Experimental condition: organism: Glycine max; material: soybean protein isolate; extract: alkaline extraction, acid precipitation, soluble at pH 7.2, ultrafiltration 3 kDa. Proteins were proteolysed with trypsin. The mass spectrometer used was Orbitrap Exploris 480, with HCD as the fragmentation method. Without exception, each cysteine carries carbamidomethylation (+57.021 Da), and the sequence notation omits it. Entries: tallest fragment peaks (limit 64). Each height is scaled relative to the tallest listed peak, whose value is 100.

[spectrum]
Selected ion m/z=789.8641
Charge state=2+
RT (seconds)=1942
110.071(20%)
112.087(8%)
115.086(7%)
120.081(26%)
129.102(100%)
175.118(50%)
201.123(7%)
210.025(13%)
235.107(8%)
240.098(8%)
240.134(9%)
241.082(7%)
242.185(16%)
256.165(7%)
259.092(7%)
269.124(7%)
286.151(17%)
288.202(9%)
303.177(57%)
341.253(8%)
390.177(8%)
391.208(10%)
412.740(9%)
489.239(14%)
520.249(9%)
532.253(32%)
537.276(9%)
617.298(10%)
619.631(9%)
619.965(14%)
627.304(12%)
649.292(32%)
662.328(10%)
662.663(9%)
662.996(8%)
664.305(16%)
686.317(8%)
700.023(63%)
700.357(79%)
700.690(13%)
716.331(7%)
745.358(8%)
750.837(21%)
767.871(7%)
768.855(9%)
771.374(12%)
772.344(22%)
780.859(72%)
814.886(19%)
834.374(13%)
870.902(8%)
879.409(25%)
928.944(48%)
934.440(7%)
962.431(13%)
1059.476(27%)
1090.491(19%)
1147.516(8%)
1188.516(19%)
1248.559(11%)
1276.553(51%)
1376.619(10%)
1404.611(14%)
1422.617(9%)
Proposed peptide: FSREEGQQQGEQR (confidence 99%)
PTMs: none; Chemical formula: C63H99N23O25; Error: -2.9 ppm; Backbone bonds with an ion: 11 of 12; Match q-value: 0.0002; Observed mass: 1577.714 Da; Residues the ladder does not order: G6-Q7
Annotation: 112.09 -> immonium R-NH3, 120.08 -> immonium F, 175.12 -> y1, 235.11 -> b2, 241.08 -> internal EE-H2O, 259.09 -> internal EE, 286.15 -> y2-NH3, 303.18 -> y2, 391.21 -> b3, 489.24 -> y4, 520.25 -> b4, 617.30 -> y5, 649.29 -> b5, 664.31 -> y11-NH3^2, 716.33 -> y12^2, 745.36 -> y6, 780.86 -> precursor-H2O^2, 834.37 -> b7, 934.44 -> a8, 962.43 -> b8, 1059.48 -> y9, 1090.49 -> b9, 1147.52 -> b10, 1188.52 -> y10, 1248.56 -> a11, 1276.55 -> b11, 1376.62 -> a12, 1404.61 -> b12